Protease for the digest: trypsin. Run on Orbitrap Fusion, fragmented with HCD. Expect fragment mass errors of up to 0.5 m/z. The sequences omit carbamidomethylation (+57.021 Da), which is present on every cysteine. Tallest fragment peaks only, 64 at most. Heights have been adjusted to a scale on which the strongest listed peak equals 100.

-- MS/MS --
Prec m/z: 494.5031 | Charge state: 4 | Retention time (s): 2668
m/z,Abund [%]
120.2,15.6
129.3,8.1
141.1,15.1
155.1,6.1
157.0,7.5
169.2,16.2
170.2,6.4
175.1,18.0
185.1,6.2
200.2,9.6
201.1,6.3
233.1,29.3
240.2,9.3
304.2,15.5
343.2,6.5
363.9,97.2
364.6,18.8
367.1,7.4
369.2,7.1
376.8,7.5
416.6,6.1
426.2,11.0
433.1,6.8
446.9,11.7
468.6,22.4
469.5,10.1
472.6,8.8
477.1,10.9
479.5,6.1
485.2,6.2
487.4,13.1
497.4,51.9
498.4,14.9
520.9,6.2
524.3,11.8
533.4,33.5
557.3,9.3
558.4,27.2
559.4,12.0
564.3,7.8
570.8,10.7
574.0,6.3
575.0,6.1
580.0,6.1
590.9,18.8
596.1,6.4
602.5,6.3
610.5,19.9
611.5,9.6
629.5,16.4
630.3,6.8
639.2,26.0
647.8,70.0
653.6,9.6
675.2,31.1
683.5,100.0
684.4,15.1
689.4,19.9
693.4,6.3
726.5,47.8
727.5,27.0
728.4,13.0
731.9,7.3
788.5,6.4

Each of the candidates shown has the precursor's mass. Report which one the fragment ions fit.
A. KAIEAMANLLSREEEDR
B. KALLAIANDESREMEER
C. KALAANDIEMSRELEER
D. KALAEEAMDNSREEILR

Answer: B, KALLAIANDESREMEER.

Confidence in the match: secure
Ions assigned:
* 175.1 = y1
* 304.2 = y2
* 433.1 = y3
* 564.3 = y4
* 693.4 = y5
* 533.4 = y8^2
* 590.9 = y9^2
* 647.8 = y10^2
* 683.5 = y11^2
* 200.2 = b2
* 426.2 = b4
* 497.4 = b5
* 610.5 = b6
* 446.9 = b9-18^2
* 498.4 = b5 iso1
* 611.5 = b6 iso1